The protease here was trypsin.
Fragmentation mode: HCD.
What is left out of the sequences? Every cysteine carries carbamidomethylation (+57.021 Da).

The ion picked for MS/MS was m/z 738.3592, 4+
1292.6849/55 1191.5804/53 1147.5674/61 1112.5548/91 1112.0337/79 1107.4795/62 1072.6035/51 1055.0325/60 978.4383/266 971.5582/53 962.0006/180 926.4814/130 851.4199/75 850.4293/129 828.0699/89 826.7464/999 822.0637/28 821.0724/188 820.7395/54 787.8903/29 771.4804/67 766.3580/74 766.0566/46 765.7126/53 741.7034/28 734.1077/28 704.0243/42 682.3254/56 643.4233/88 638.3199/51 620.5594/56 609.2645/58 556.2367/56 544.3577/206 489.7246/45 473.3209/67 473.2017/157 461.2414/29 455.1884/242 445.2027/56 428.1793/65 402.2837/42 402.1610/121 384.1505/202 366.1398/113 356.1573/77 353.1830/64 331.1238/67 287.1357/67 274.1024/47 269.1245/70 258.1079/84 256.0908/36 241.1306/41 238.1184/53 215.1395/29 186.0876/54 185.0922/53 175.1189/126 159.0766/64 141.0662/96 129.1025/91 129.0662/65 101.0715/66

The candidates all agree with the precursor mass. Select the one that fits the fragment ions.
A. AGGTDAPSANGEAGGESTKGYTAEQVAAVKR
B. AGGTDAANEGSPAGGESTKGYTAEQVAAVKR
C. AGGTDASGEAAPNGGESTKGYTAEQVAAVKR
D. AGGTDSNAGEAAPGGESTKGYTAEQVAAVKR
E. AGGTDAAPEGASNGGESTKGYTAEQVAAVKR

The answer is A. The counts of b and y ions that match are 21 for A, 18 for B, 17 for C, 15 for D and 17 for E.

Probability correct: 0.99
Annotated peaks:
- a2, 101.0715
- b2, 129.0662
- internal GT-H2O, 141.0662
- internal GT, 159.0766
- y1, 175.1189
- internal PS, 185.0922
- b3, 186.0876
- internal GTD-H2O, 256.0908
- internal EQ, 258.1079
- b4-H2O, 269.1245
- internal GTD, 274.1024
- b4, 287.1357
- internal GGTD, 331.1238
- b5-H2O, 384.1505
- b5, 402.1610
- y3, 402.2837
- a6, 445.2027
- b6-H2O, 455.1884
- b6, 473.2017
- y4, 473.3209
- y5, 544.3577
- internal PSANGE, 556.2367
- y6, 643.4233
- prec-NH3++++, 734.1077
- y22+++, 741.7034
- y7, 771.4804
- y25+++, 826.7464
- y26+++, 850.4293
- y18++, 926.4814
- y19++, 962.0006
- y9, 971.5582
- y21++, 1055.0325
- y10, 1072.6035
- y23++, 1147.5674
- y12, 1292.6849